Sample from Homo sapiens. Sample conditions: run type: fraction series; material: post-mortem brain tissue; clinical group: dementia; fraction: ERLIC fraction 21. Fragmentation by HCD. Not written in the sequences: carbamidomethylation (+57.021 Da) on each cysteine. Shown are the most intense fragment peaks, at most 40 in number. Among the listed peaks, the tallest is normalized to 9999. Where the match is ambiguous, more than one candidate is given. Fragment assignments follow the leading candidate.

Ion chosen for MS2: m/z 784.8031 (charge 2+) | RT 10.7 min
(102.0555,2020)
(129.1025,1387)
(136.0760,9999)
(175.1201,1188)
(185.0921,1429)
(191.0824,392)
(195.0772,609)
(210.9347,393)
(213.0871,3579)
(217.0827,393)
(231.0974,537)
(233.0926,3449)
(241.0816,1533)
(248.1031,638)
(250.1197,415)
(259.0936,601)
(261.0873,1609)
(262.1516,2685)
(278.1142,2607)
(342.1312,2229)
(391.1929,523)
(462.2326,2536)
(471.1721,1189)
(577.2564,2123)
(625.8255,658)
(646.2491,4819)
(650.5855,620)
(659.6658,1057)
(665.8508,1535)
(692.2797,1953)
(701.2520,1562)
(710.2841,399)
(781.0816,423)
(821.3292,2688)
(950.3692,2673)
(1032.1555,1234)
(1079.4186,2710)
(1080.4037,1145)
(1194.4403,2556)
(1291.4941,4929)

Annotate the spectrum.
{"imm. E": 102.0555, "imm. Y": 136.0760, "y1": 175.1201, "int. PD-CO": 185.0921, "int. PD": 213.0871, "int. ES": 217.0827, "int. EE-CO": 231.0974, "int. EE-H2O": 241.0816, "a2": 250.1197, "int. EE": 259.0936, "b2-NH3": 261.0873, "y2": 262.1516, "b2": 278.1142, "int. PDE": 342.1312, "y3": 391.1929, "y4": 462.2326, "int. PDEE": 471.1721, "y5": 577.2564, "y11^2": 646.2491, "y6": 692.2797, "y7": 821.3292, "y8": 950.3692, "y9": 1079.4186, "y10": 1194.4403, "y11": 1291.4941}

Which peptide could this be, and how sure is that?
YNPDEEEDDAESR [confident, 99%]